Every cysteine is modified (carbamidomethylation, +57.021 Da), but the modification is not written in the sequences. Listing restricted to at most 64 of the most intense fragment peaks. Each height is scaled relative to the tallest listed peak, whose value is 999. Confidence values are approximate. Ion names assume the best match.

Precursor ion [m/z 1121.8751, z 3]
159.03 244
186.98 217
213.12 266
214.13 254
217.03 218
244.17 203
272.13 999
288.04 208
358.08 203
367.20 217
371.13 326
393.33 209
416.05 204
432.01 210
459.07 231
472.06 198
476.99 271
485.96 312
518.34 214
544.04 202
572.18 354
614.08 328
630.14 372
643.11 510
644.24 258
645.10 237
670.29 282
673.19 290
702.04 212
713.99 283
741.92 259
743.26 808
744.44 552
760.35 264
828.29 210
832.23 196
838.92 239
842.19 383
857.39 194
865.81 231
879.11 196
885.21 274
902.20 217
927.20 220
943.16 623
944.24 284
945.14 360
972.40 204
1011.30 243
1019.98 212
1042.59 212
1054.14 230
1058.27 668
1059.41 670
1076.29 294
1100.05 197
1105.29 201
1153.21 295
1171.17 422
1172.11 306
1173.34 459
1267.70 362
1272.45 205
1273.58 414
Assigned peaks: W immonium at 159.03 | y2 at 272.13 | y3 at 371.13 | y8++ at 472.06 | b4 at 476.99 | y5 at 614.08 | b6-H2O at 643.11 | b6-H2O iso1 at 644.24 | y6 at 743.26 | b7 at 760.35 | y7 at 842.19 | y8 at 943.16 | y8 iso1 at 944.24 | y9 at 1058.27 | b20++ or y10-H2O at 1153.21 | y10 at 1171.17 | y10 iso1 at 1172.11 | y11 at 1272.45
Possible sequences:
- CTNTLAVLDLETMTWENVTLDTVEENVPR	0.90
Precursor mass error: +0.7 ppm; Intensity explained: 38%; Source protein: Host cell factor (Hcf, Q9V4C8); Taxon: Drosophila melanogaster; Order not shown by the fragments: C1-T4, L5-V7, L8-V18, E25-N26, P28-R29

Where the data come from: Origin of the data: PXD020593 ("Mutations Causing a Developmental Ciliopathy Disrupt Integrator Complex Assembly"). Species in the dataset: Drosophila melanogaster and Homo sapiens. Experimental condition: strain: S2. For digestion, trypsin was used. Note that the instrument was Orbitrap Fusion. Expect fragment mass errors of up to 0.5 m/z.